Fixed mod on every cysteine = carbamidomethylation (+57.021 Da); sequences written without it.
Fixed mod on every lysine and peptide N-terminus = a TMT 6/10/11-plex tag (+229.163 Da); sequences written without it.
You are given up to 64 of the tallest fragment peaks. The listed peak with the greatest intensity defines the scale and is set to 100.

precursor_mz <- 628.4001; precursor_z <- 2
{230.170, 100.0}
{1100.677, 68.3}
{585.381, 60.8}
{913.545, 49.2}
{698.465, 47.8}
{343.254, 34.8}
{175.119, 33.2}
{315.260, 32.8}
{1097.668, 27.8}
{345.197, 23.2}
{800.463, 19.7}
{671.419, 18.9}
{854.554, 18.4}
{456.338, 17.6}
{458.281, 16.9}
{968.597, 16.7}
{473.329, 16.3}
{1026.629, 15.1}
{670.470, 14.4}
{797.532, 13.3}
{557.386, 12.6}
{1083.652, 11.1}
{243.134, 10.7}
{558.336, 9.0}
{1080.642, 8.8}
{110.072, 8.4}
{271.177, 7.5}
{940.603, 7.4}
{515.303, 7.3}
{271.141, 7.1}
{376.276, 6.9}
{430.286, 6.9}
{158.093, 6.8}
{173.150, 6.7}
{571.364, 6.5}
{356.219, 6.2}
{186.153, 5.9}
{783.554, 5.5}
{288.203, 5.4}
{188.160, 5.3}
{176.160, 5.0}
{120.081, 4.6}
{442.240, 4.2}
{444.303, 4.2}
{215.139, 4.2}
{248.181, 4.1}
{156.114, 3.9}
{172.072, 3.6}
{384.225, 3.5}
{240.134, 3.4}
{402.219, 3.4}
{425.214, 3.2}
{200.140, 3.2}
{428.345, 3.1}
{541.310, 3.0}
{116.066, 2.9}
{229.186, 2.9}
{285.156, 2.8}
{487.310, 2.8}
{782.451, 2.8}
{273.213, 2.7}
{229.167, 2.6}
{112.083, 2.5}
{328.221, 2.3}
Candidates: {"ILEIVGNIR": 0.99}
Molecular formula: C54[13C]4H103N14[15N]O15; Calculated monoisotopic mass: 1254.7863 Da; Precursor mass error: -0.5 ppm; Share of listed intensity explained: 66%; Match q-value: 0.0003; Stretches of unproven order: none
Explained peaks: y1 at 175.119, y2 at 288.203, y5 at 558.336, y6 at 671.419, y7 at 800.463, y8 at 913.545, b1 at 343.254, b2 at 456.338, b3 at 585.381, b4 at 698.465, b5 at 797.532, b6 at 854.554, b7 at 968.597, y1-NH3 at 158.093, y2-NH3 at 271.177, y4-NH3 at 442.240, y5-NH3 at 541.310, y7-H2O at 782.451, a1 at 315.260, a2 at 428.345, a3 at 557.386, a4 at 670.470, a7 at 940.603, int. GN at 172.072, int. LE-CO at 215.139, int. LE at 243.134, int. VGN at 271.141, int. GNI at 285.156, int. LEI at 356.219, int. IVGN at 384.225, tag ion at 230.170

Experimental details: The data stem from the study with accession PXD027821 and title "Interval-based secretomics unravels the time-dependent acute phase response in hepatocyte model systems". The origin of the sample is Homo sapiens. The sample: material: secretome (cell culture supernatant). Protease used: trypsin. The peptides were measured on Q Exactive.